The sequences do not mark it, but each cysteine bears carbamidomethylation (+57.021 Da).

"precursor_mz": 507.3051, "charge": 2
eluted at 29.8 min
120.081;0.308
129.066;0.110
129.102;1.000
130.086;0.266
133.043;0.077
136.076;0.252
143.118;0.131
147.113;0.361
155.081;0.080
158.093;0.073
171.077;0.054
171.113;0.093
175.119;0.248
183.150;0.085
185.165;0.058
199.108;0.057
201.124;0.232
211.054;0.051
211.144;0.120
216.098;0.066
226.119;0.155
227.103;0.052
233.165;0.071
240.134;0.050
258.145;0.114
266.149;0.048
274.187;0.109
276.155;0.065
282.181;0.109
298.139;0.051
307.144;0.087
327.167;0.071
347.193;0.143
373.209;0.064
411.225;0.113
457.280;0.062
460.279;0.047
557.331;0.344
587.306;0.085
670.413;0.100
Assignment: TNKLPLAEK, probability 99%
Chemical formula: C45H80N12O14
Theoretical neutral mass: 1012.5917 Da
Mass error: +3.9 ppm
Intensity explained: 51%
Bond coverage: 7 of 8
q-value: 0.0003
Taxon: Treponema denticola
Observed mass: 1012.596 Da
Residues the ladder does not order: T1-N2
Assigned peaks: 147.113 = y1; 276.155 = y2; 347.193 = y3; 460.279 = y4; 557.331 = y5; 670.413 = y6; 216.098 = b2; 457.280 = b4; 129.102 = y1-H2O; 130.086 = y1-NH3; 258.145 = y2-H2O; 327.167 = b3-NH3; 282.181 = internal PLA; 411.225 = internal PLAE

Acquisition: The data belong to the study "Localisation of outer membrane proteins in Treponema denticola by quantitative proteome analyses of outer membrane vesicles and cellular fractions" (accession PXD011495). Organism of origin: Treponema denticola ATCC 35405. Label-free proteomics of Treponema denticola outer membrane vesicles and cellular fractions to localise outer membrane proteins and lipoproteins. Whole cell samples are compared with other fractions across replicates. Digestion enzyme: trypsin. Fragmentation was carried out by HCD, with Q Exactive as the instrument.